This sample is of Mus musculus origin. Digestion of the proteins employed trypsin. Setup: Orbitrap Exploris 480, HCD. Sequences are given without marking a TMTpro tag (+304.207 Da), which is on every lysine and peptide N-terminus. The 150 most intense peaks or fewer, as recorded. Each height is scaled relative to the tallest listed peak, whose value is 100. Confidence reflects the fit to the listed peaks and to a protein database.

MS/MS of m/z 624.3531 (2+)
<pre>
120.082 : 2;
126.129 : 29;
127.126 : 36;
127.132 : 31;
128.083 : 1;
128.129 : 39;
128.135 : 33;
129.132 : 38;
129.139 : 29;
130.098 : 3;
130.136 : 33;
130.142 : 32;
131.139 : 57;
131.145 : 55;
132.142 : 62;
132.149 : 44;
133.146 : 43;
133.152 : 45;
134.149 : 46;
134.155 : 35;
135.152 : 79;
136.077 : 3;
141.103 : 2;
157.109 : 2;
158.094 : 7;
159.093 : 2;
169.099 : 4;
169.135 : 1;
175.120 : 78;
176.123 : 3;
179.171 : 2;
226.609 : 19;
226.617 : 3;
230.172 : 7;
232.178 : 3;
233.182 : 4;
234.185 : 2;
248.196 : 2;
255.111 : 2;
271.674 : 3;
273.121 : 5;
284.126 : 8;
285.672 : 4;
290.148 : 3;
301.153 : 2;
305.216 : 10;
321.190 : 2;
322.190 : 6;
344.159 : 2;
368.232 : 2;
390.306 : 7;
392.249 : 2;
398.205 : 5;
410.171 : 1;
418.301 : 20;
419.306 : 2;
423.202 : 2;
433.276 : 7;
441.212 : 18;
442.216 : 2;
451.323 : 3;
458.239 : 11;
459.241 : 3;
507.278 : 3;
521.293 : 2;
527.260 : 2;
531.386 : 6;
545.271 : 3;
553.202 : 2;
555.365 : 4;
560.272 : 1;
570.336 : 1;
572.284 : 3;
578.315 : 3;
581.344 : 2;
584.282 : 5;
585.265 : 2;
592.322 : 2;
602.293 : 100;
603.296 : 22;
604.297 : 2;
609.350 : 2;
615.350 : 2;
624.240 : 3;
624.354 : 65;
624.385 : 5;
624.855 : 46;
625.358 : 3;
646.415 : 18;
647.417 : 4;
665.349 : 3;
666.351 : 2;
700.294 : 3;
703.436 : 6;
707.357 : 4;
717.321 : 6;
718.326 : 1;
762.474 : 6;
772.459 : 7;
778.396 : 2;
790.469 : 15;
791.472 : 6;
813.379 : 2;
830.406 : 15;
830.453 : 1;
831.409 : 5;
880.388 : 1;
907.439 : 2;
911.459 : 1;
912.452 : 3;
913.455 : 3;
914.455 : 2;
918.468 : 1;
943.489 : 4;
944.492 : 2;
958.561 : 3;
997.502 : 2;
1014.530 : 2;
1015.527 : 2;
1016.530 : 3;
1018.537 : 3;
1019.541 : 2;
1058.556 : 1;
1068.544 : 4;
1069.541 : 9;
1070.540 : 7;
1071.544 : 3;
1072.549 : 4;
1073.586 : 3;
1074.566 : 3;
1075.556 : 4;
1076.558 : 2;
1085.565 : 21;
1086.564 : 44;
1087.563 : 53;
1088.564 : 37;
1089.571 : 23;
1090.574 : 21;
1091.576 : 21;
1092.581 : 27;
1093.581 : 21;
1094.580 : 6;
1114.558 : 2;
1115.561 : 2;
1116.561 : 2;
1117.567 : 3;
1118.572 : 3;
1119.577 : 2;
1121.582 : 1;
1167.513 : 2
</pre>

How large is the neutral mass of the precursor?
The m/z less the proton mass (1.00728), all multiplied by 2, is 1246.692 Da.

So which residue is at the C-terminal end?
Arginine (R).

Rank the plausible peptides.
IIDGSPADR - confident

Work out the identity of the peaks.
175.120  y(1)
290.148  y(2)
458.239  y(4)
545.271  y(5)
602.293  y(6)
717.321  y(7)
830.406  y(8)
418.301  b(1)
531.386  b(2)
646.415  b(3)
703.436  b(4)
790.469  b(5)
958.561  b(7)
1073.586  b(8)
157.109  y(1)-H2O
158.094  y(1)-NH3
273.121  y(2)-NH3
344.159  y(3)-NH3
441.212  y(4)-NH3
527.260  y(5)-H2O
584.282  y(6)-H2O
585.265  y(6)-NH3
700.294  y(7)-NH3
813.379  y(8)-NH3
772.459  b(5)-H2O
390.306  a(1)
762.474  a(5)
615.350  precursor-H2O++
624.354  precursor++
141.103  internal-PA-CO
169.099  internal-PA
284.126  internal-PAD
305.216  intact tag
126.129  reporter ion
127.126  reporter ion
127.132  reporter ion
128.129  reporter ion
128.135  reporter ion
129.132  reporter ion
129.139  reporter ion
130.136  reporter ion
130.142  reporter ion
131.139  reporter ion
131.145  reporter ion
132.142  reporter ion
132.149  reporter ion
133.146  reporter ion
133.152  reporter ion
134.149  reporter ion
134.155  reporter ion
135.152  reporter ion
176.123  y(1) isotope
419.306  b(1) isotope
442.216  y(4)-NH3 isotope
459.241  y(4) isotope
603.296  y(6) isotope
604.297  y(6) 2nd isotope
624.855  precursor++ isotope
625.358  precursor++ 2nd isotope
647.417  b(3) isotope
718.326  y(7) isotope
791.472  b(5) isotope
831.409  y(8) isotope